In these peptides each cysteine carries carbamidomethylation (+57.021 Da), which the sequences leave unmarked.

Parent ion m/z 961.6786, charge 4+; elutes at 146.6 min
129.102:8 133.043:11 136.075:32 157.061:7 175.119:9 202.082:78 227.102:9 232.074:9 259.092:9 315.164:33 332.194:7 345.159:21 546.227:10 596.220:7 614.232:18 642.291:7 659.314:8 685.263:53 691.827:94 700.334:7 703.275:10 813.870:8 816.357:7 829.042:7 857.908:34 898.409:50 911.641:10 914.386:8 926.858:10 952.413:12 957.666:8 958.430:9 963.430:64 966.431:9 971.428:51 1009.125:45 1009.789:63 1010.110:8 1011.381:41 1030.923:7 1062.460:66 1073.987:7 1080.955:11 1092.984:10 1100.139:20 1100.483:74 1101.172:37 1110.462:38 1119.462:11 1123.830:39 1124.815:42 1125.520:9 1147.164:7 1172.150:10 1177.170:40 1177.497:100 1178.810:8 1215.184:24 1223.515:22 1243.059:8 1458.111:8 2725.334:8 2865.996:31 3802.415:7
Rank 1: SNLCALCIGDEQGENKCVPNSN[+0.9840]ERYYGYTGAFR
Assignment confidence: fairly high, 85%
Alternative assignments: SNLCALCIGDEQGENKCVPN[+0.9840]SNERYYGYTGAFR (very low, 5%)
Chemical formula: C161H243N47O57S3 | Error: +3.4 ppm | From protein: Lactotransferrin (LTF, P02788) | Residues: 520-552 | Protein's organism: Homo sapiens | Neutral mass: 3842.685 Da | Stretches of unproven order: S1-N2, D10-V18, P19-N22, E23-F32
Assigned peaks for the first candidate: 133.04 [imm C(cam)]; 136.08 [imm Y]; 175.12 [y(1)]; 202.08 [b(2)]; 315.16 [b(3)]; 345.16 [int. LCA]; 546.23 [b(5)]; 642.29 [b(6)-NH3]; 659.31 [b(6)]; 691.83 [y(11)++]; 898.41 [y(15)++]; 952.41 [y(24)+++]; 971.43 [y(25)+++]; 1009.13 [y(26)+++]; 1062.46 [y(27)+++]; 1100.14 [y(28)+++]; 1100.48 [y(28)+++ isotope]; 1123.83 [y(29)+++]; 1177.17 [y(30)+++]; 1177.50 [y(30)+++ isotope]

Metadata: The sample analysed here came from Homo sapiens. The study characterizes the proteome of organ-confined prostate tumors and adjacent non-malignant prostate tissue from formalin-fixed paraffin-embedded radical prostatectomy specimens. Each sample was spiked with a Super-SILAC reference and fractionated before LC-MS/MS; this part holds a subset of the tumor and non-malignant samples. Sample details: material: prostate tissue (FFPE radical prostatectomy); extract: whole cell protein extract, SAX fractionated; method: Super-SILAC spike-in reference, Q Exactive. The protease used was trypsin. Ion dissociation was performed by HCD.